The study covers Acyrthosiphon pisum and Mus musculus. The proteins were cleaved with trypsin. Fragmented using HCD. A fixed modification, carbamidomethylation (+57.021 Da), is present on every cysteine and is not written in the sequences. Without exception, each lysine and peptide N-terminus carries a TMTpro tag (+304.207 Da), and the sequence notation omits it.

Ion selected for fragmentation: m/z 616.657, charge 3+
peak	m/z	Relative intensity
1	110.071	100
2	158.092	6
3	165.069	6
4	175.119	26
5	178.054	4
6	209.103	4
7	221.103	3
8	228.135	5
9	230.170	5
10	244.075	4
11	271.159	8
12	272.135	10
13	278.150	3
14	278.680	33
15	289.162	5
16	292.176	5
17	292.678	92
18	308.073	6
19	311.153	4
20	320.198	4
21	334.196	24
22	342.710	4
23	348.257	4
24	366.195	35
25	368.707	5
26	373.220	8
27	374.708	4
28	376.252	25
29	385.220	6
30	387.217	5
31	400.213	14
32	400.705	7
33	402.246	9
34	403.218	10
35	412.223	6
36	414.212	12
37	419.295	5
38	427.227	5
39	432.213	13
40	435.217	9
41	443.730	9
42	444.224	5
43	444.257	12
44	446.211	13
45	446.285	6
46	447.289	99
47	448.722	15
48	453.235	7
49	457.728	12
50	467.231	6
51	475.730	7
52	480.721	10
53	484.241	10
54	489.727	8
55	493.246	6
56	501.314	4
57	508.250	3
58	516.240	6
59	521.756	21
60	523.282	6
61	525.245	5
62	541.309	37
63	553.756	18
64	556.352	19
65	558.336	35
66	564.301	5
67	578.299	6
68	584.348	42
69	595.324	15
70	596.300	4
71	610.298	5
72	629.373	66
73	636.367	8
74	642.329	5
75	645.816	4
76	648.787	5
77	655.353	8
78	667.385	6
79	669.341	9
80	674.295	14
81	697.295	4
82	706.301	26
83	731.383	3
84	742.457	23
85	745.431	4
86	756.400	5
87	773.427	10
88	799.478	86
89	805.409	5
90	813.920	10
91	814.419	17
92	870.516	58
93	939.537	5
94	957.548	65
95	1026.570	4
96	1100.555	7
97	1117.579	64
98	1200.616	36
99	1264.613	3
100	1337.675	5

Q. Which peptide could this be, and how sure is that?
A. AAHM(ox)CSAGLAGVINR (99%)

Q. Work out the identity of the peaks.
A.
110.071	immonium H
158.092	y1-NH3
175.119	y1
209.103	internal-AH
228.135	internal-IN
271.159	y5-NH3++
272.135	y2-NH3
289.162	y2
292.678	b3++
308.073	internal-M(ox)C
348.257	a1
366.195	b4++
376.252	b1
385.220	y3-NH3
402.246	y3
419.295	a2
446.211	b5++
447.289	b2
480.721	b6-H2O++
489.727	b6++
501.314	y4
516.240	b7-H2O++
525.245	b7++
541.309	y5-NH3
553.756	b8++
556.352	a3
558.336	y5
584.348	b3
595.324	parent-CH4SO+++
610.298	b9++
629.373	y6
645.816	b10++
667.385	b4-CH4SO
731.383	b4
742.457	y7
799.478	y8
870.516	y9
939.537	y10-H2O
957.548	y10
1100.555	y11-NH3
1117.579	y11
1200.616	y12-CH4SO
1264.613	y12
1337.675	y13-CH4SO

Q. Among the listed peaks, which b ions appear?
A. b1, b2, b3, b4, b5, b6, b7, b8, b9 and b10.

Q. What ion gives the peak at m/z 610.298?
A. The ion b9++ accounts for m/z 610.298: the first 9 residues (AAHMCSAGL), charge 2+.

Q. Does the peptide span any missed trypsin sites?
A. Zero missed sites.

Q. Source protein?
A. Hexokinase-4 (Gck, P52792, Mus musculus), residues 378 to 392.